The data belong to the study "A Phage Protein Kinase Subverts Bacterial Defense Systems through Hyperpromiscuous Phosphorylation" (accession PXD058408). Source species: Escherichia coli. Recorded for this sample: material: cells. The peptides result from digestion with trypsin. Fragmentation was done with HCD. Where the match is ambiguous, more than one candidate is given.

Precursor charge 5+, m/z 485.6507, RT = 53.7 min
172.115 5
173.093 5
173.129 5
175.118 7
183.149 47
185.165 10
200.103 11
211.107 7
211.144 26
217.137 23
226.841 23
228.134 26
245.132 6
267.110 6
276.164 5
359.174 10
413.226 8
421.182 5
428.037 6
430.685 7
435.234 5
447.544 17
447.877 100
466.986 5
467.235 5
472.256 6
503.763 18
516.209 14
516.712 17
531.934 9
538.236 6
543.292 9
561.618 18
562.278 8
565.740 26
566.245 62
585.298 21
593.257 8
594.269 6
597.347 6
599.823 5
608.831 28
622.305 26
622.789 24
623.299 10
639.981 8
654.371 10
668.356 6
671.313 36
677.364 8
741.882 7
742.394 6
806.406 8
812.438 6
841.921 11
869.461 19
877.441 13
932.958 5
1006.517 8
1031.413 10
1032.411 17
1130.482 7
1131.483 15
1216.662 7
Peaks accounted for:
y1 +R: 175.118
y2 +T: 276.164
y3 +H: 413.226
y5 +IA: 597.347
y6 +G: 654.371
y8 +GT: 812.438
y9 +G: 869.461
y9++: 435.234
y10 +H: 1006.517
y10++: 503.763
y12 +PL: 1216.662
y12++: 608.831
y13++ +H: 677.364
y14++ +E: 741.882
y15++ +E: 806.406
y16++ +A: 841.921
y16+++: 561.618
y17++ +A: 877.441
y17+++: 585.298
b2 +VQ: 228.134
b3 +M: 359.174
b4 +L: 472.256
b5 +A: 543.292
b7 +QA: 742.394
y4-NH3: 467.235
y12-H2O++: 599.823
y13-H2O++: 668.356
y18-NH3++: 932.958
b2-NH3: 211.107
Putative IDs: {"VQMLAQAAEEHPLHGGTGIAHTR": 0.99}
PTMs: none
Mass error: +1.8 ppm
Intensity explained: 33%
Backbone bonds with an ion: 18 of 22
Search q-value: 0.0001
Protein's organism: Escherichia coli
Residues the ladder does not order: V1-Q2, P12-L13, G16-T17, I19-A20